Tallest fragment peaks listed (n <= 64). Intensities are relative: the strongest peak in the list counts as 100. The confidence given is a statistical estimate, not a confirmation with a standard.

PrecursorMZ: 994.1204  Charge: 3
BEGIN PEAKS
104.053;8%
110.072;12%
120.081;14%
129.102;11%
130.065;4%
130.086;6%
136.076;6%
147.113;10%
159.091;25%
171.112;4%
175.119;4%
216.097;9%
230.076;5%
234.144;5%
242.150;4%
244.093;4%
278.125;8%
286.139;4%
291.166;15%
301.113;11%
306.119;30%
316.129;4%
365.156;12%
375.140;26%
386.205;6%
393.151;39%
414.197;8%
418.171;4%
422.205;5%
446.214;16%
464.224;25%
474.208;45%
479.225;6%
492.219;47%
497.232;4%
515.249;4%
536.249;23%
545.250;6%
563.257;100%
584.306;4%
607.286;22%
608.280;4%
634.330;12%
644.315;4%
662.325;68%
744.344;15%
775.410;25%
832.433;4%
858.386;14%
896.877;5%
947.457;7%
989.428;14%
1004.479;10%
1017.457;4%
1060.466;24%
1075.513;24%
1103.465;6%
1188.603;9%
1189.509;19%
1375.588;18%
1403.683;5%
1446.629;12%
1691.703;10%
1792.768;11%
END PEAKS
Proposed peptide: [Gln->pyro-Glu]-QGHSVAVIGDGAITGGMAWEAMNHAGGMGSK
Estimated probability: 99%
Chemical formula: C125H194N38O41S3
Mass error: -1.1 ppm
Intensity explained: 91%
Protein match: 1-deoxy-D-xylulose-5-phosphate synthase (PCOR1329_LOCUS225, A0ABN9P6K0)
Order not shown by the fragments: Q1-H3
Interpreted peaks:
BEGIN PEAKS
104.053;8% (M immonium)
110.072;12% (H immonium)
120.081;14% (?)
129.102;11% (y1-H2O)
130.065;4% (?)
130.086;6% (y1-NH3)
136.076;6% (?)
147.113;10% (y1)
159.091;25% (W immonium)
171.112;4% (internal VA)
175.119;4% (?)
216.097;9% (internal TGG)
230.076;5% (internal GDG)
234.144;5% (y2)
242.150;4% (internal GAI)
244.093;4% (internal DGA)
278.125;8% (a3)
286.139;4% (internal IGD)
291.166;15% (y3)
301.113;11% (internal GDGA)
306.119;30% (b3)
316.129;4% (internal WE)
365.156;12% (a4)
375.140;26% (b4-H2O)
386.205;6% (?)
393.151;39% (b4)
414.197;8% (?)
418.171;4% (?)
422.205;5% (y4)
446.214;16% (?)
464.224;25% (a5)
474.208;45% (b5-H2O)
479.225;6% (y5)
492.219;47% (b5)
497.232;4% (?)
515.249;4% (?)
536.249;23% (y6)
545.250;6% (b6-H2O)
563.257;100% (b6)
584.306;4% (?)
607.286;22% (y7)
608.280;4% (?)
634.330;12% (a7)
644.315;4% (b7-H2O)
662.325;68% (b7)
744.344;15% (y8)
775.410;25% (b8)
832.433;4% (b9)
858.386;14% (y9)
896.877;5% (y18++)
947.457;7% (b10)
989.428;14% (y10)
1004.479;10% (b11)
1017.457;4% (y21++)
1060.466;24% (y11)
1075.513;24% (b12)
1103.465;6% (y23++)
1188.603;9% (b13)
1189.509;19% (y12)
1375.588;18% (y13)
1403.683;5% (b16)
1446.629;12% (y14)
1691.703;10% (y17)
1792.768;11% (y18)
END PEAKS

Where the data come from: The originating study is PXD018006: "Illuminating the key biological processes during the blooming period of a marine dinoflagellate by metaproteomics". The sample originates from Prorocentrum donghaiense. Metaproteomic comparison of field-collected cells of the bloom-forming marine dinoflagellate Prorocentrum donghaiense at non-bloom, mid-bloom and late-bloom stages, asking how high biomass growth is sustained under low CO2 and inorganic nutrients. The deposited runs appear to be high-pH fractions of peptide samples. Experimental condition: material: cells (field phytoplankton); setting: coastal sea, dinoflagellate bloom area; extract: tryptic peptides, high-pH reversed-phase fraction. Digest: trypsin. Instrument: Q Exactive HF, HCD.